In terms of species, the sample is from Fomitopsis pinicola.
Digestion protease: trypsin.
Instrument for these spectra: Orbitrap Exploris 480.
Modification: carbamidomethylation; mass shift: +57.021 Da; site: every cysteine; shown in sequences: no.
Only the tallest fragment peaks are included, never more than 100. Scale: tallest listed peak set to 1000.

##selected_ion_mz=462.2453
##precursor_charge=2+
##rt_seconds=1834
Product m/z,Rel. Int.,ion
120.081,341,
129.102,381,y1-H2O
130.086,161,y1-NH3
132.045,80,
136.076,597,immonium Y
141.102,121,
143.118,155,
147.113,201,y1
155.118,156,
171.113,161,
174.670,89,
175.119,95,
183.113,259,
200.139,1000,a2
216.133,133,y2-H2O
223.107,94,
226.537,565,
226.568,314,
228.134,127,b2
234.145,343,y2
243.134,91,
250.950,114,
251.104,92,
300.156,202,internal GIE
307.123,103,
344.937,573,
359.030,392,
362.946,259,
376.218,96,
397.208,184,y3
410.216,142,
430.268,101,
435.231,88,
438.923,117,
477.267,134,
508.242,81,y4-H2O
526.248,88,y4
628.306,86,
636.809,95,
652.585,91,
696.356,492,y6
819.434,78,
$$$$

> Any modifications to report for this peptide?
No modifications to list.

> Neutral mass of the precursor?
922.476 Da, calculated as (m/z − 1.00728) × 2.

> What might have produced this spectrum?
NLGIEYSK (very strong)

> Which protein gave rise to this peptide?
Glycogen [starch] synthase (DAEQUDRAFT_728977, A0A165NYP2, Daedalea quercina), residues 588 to 595; it is shared, with other genes numbering 1.

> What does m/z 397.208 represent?
m/z: 397.208 | Ion: y3 | Description: the last 3 residues (YSK), charge 1+

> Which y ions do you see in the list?
y1, y2, y3, y4 and y6.

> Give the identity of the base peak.
m/z 200.139 represents a2, namely the first 2 residues (NL), charge 1+, minus CO.